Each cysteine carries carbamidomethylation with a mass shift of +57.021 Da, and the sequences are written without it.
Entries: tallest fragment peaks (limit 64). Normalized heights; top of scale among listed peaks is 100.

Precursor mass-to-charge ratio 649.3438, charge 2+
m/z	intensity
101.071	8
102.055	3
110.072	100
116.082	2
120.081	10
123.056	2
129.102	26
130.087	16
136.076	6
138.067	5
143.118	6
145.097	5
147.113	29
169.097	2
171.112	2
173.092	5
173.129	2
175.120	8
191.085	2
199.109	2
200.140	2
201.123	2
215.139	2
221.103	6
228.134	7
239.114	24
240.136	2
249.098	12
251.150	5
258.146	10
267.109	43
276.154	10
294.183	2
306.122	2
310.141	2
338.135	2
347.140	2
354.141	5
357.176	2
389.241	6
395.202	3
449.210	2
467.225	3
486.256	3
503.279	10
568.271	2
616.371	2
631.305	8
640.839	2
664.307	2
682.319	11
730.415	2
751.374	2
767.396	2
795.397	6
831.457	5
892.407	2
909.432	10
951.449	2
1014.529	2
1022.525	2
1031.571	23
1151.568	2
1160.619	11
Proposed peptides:
- HESLTNINLEK - 0.99
PTMs: none; Formula: C55H92N16O20; Precursor error: +4.4 ppm; Cleavages seen: 10 of 10; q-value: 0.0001; Residues whose order the peaks leave open: none
Identified fragments:
147.113 → y1 +K
276.154 → y2 +E
389.241 → y3 +L
503.279 → y4 +N
616.371 → y5 +I
730.415 → y6 +N
831.457 → y7 +T
1031.571 → y9 +SL
1160.619 → y10 +E
267.109 → b2 +HE
354.141 → b3 +S
467.225 → b4 +L
568.271 → b5 +T
682.319 → b6 +N
795.397 → b7 +I
909.432 → b8 +N
1022.525 → b9 +L
1151.568 → b10 +E
129.102 → y1-H2O
130.087 → y1-NH3
258.146 → y2-H2O
486.256 → y4-NH3
249.098 → b2-H2O
449.210 → b4-H2O
664.307 → b6-H2O
892.407 → b8-NH3
239.114 → a2
173.129 → int(SL-CO)
200.140 → int(NI-CO)
201.123 → int(SL)
215.139 → int(LT)
228.134 → int(NI)
357.176 → int(NLE)
102.055 → Imm-E
110.072 → Imm-H

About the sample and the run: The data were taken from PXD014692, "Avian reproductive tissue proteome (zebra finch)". The origin of the sample is Taeniopygia guttata. Conditions of this sample: run type: fraction series; extract: RIPA buffer protein extract, SDS-PAGE in-gel tryptic digest. Digested with trypsin. Mass spectrometer Q Exactive, fragmentation HCD.